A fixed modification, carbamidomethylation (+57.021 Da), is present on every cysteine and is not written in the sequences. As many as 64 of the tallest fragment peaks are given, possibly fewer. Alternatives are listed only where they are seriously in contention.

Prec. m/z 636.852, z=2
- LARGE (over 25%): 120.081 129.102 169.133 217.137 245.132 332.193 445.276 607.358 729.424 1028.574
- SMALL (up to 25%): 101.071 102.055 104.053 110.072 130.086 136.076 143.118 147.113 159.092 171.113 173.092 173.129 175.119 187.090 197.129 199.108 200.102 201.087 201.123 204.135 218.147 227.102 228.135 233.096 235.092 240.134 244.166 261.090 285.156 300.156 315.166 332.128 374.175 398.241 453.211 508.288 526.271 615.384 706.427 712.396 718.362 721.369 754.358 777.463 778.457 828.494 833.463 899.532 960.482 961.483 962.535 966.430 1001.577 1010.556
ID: unidentified

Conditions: Species: Dreissena rostriformis bugensis. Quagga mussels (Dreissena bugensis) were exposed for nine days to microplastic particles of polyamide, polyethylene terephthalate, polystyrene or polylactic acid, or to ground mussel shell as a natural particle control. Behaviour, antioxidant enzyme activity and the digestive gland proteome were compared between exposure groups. The sample: material: digestive gland. Protease for the digest: trypsin. Analysis was carried out on Q Exactive HF-X.